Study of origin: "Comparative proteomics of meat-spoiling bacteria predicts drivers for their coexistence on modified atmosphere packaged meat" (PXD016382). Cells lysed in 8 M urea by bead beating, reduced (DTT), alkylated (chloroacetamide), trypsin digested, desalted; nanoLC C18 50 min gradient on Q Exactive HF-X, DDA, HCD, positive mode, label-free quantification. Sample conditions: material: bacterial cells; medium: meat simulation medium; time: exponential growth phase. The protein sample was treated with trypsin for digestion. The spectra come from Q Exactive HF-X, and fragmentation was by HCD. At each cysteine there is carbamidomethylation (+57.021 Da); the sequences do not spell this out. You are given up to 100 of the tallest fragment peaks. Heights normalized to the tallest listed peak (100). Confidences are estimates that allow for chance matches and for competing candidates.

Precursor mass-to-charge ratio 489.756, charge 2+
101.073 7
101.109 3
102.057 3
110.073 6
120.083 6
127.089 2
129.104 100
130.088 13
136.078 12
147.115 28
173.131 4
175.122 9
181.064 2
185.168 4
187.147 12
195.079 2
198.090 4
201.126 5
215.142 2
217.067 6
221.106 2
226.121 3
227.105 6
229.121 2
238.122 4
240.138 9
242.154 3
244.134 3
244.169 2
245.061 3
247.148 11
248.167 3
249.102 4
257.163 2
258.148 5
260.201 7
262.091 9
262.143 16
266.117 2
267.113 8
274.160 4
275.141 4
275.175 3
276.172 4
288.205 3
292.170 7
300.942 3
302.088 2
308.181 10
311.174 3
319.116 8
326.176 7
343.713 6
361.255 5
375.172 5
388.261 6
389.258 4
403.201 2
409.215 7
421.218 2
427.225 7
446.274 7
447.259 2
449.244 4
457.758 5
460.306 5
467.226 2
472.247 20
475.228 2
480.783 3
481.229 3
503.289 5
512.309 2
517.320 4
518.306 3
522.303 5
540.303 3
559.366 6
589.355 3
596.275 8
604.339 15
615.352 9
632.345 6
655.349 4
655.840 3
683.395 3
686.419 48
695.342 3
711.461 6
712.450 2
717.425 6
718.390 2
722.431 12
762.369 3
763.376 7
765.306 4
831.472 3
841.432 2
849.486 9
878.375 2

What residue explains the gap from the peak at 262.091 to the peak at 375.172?
The difference is 113.081, which corresponds to leucine or isoleucine (L/I), residue mass 113.084.

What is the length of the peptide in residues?
Its length is 8 residues.

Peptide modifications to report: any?
Yes, the peptide bears oxidation on M1.

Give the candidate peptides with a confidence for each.
M[+15.9949]NLTDLQK (confident)

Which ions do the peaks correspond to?
imm Q (101.073), imm K (101.109), y1-H2O (129.104), y1-NH3 (130.088), y1 (147.115), b2-CH4SO (198.090), b2-NH3 (245.061), y2-H2O (257.163), y2-NH3 (258.148), b2 (262.091), y2 (275.175), b3-CH4SO (311.174), b3 (375.172), y3 (388.261), p-CH4SO++ (457.758), y4 (503.289), y5 (604.339), y6 (717.425), y7 (831.472)

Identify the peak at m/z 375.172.
The peak at m/z 375.172 is assigned to b3, which represents the first 3 residues (MNL), charge 1+.

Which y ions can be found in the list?
y1, y2, y3, y4, y5, y6 and y7.

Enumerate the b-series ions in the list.
b2 and b3.

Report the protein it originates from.
N-acetyldiaminopimelate deacetylase (CNY62_08965, A0A1D2LED5, Brochothrix thermosphacta), residues 1 to 8 (not unique: other genes encoding it, 1).